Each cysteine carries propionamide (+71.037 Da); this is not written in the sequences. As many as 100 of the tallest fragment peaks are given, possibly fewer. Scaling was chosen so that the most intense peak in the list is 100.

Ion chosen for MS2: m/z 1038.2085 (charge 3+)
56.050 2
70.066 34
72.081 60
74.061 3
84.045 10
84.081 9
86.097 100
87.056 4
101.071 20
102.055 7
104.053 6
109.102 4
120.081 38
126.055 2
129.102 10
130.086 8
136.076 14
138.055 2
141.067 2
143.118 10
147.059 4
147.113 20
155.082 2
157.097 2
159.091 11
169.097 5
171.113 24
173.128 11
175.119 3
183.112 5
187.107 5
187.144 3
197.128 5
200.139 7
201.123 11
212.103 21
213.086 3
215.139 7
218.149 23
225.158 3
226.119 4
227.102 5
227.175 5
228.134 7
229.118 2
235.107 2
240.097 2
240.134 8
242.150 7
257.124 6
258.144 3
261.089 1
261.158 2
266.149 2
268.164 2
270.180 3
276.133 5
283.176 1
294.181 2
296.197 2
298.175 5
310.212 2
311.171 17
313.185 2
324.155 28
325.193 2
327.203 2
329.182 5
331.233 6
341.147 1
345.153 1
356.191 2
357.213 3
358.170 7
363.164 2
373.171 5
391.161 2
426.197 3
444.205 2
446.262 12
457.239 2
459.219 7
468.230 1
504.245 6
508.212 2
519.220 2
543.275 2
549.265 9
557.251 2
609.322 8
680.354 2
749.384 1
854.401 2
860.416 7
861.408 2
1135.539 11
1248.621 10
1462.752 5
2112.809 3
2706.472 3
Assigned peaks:
immonium P 70.066
immonium V 72.081
y1^2 74.061
immonium E-18 84.045
immonium K-17 84.081
immonium L/I 86.097
immonium Q 101.071
immonium E 102.055
immonium F 120.081
y1-18 129.102
y1-17 130.086
immonium Y 136.076
y1 147.113
PG internal 155.082
AP internal 169.097
a2 173.128
b2-18 183.112
LT-28 internal 187.144
VP internal 197.128
y2-18 200.139
b2 201.123
LT internal 215.139
y2 218.149
PGA internal 226.119
PE internal 227.102
LL internal 227.175
QV internal 228.134
DI internal 229.118
AY internal 235.107
QL internal 242.150
QQ internal 257.124
APV internal 268.164
a3 270.180
FQ internal 276.133
VPP internal 294.181
b3 298.175
PPE internal 324.155
y3 331.233
QQV internal 356.191
TQQ internal 358.170
DFQ internal 391.161
y4 446.262
TQQV internal 457.239
DFQL internal 504.245
PPEPGA internal 549.265
y5 609.322
y6 680.354
b8 749.384
y7 854.401
ID: TVPPEPGAPVDFQLLTQQVIQCAYDIAK
Confidence: fairly confident, 90%
Runners-up: none found
Modified residues: only the fixed ones
Elemental formula: C141H222N34O43S
Monoisotopic mass: 3111.5951 Da
Precursor error: +2.8 ppm
Matched intensity: 70%
From protein: ARF GTPase-activating protein GIT1 (GIT1, Q9Y2X7)
Species: Homo sapiens

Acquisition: The origin of the sample is Homo sapiens. The sample: strain: SH-SY5Y; material: cell lysate tryptic digest (pooled, untreated cells); treatment: none (unconverted control digest); dose: none. Enzymatic digestion was performed using trypsin. Instrument = Q Exactive.